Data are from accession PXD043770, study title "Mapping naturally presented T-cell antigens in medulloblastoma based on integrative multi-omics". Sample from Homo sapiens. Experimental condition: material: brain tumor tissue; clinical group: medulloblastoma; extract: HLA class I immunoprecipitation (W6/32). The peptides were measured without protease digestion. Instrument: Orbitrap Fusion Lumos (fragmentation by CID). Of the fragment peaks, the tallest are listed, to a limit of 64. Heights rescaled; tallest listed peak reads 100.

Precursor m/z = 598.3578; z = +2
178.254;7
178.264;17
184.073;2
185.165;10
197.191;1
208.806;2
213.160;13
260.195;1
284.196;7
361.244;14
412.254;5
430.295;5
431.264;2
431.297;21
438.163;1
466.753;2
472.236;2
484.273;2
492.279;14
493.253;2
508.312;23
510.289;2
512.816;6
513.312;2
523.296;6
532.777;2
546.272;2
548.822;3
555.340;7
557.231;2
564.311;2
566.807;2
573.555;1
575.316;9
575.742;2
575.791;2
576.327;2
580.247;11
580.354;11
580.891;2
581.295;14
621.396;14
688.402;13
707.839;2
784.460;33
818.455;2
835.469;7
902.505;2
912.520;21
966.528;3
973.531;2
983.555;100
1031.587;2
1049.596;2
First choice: VLAQYIFTLK
Confidence: confident, 99%
Mods: none | Precursor mass error: -0.2 ppm | Share of listed intensity explained: 66% | Bond coverage: 9 of 9 | Taxon: Homo sapiens | Observed mass: 1194.701 Da
Annotation:
178.254;7 [unassigned]
178.264;17 [unassigned]
184.073;2 [unassigned]
185.165;10 [a2]
197.191;1 [unassigned]
208.806;2 [unassigned]
213.160;13 [b2]
260.195;1 [y2]
284.196;7 [b3]
361.244;14 [y3]
412.254;5 [b4]
430.295;5 [unassigned]
431.264;2 [unassigned]
431.297;21 [unassigned]
438.163;1 [unassigned]
466.753;2 [unassigned]
472.236;2 [unassigned]
484.273;2 [unassigned]
492.279;14 [y8^2]
493.253;2 [unassigned]
508.312;23 [y4]
510.289;2 [unassigned]
512.816;6 [unassigned]
513.312;2 [unassigned]
523.296;6 [unassigned]
532.777;2 [unassigned]
546.272;2 [unassigned]
548.822;3 [y9^2]
555.340;7 [unassigned]
557.231;2 [unassigned]
564.311;2 [unassigned]
566.807;2 [unassigned]
573.555;1 [unassigned]
575.316;9 [b5]
575.742;2 [unassigned]
575.791;2 [unassigned]
576.327;2 [unassigned]
580.247;11 [unassigned]
580.354;11 [unassigned]
580.891;2 [unassigned]
581.295;14 [unassigned]
621.396;14 [y5]
688.402;13 [b6]
707.839;2 [unassigned]
784.460;33 [y6]
818.455;2 [unassigned]
835.469;7 [b7]
902.505;2 [unassigned]
912.520;21 [y7]
966.528;3 [y8-NH3]
973.531;2 [unassigned]
983.555;100 [y8]
1031.587;2 [b9-H2O]
1049.596;2 [b9]